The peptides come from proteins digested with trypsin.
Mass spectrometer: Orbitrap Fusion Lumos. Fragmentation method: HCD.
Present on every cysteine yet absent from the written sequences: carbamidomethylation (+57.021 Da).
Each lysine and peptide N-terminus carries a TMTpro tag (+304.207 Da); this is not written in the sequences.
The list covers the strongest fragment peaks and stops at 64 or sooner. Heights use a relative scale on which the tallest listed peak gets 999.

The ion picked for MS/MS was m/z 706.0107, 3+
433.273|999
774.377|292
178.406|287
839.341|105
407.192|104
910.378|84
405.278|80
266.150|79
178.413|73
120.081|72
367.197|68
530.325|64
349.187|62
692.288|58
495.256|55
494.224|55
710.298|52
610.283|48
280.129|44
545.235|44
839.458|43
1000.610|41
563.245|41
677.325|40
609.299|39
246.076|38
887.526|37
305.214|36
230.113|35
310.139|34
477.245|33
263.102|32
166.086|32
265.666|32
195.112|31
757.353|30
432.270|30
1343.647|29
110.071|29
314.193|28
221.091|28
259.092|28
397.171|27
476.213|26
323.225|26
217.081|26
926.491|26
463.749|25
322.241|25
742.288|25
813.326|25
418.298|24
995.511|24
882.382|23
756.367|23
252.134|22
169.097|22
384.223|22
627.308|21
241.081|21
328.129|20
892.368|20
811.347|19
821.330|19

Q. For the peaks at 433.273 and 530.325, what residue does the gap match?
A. With a residue mass of 97.053, proline (P) matches the gap of 97.052.

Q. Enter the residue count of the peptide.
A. 17 residues long.

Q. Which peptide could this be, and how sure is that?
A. QPPPDSSEEAPPATQNF
Match probability: 99%

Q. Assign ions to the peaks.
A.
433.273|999 [b1]
774.377|292 [y7]
178.406|287 [?]
839.341|105 [?]
407.192|104 [int PPPD]
910.378|84 [?]
405.278|80 [a1]
266.150|79 [int APP]
178.413|73 [?]
120.081|72 [immonium F]
367.197|68 [int PPAT]
530.325|64 [b2]
349.187|62 [?]
692.288|58 [?]
495.256|55 [int PPATQ]
494.224|55 [int PPPDS]
710.298|52 [?]
610.283|48 [?]
280.129|44 [y2]
545.235|44 [?]
839.458|43 [b5]
1000.610|41 [?]
563.245|41 [y5-NH3]
677.325|40 [y6]
609.299|39 [int PPATQN]
246.076|38 [?]
887.526|37 [?]
305.214|36 [whole tag]
230.113|35 [int TQ]
310.139|34 [int PPD]
477.245|33 [?]
263.102|32 [y2-NH3]
166.086|32 [y1]
265.666|32 [?]
195.112|31 [int PP]
757.353|30 [y7-NH3]
432.270|30 [?]
1343.647|29 [?]
110.071|29 [?]
314.193|28 [?]
221.091|28 [?]
259.092|28 [int EE]
397.171|27 [int PPDS]
476.213|26 [?]
323.225|26 [?]
217.081|26 [int SE]
926.491|26 [b6]
463.749|25 [?]
322.241|25 [?]
742.288|25 [?]
813.326|25 [?]
418.298|24 [?]
995.511|24 [b7-H2O]
882.382|23 [?]
756.367|23 [y7-H2O]
252.134|22 [?]
169.097|22 [int AP]
384.223|22 [?]
627.308|21 [?]
241.081|21 [int EE-H2O]
328.129|20 [?]
892.368|20 [?]
811.347|19 [?]
821.330|19 [?]

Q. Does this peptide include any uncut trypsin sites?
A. It has none.

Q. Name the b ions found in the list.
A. b1, b2, b5 and b6.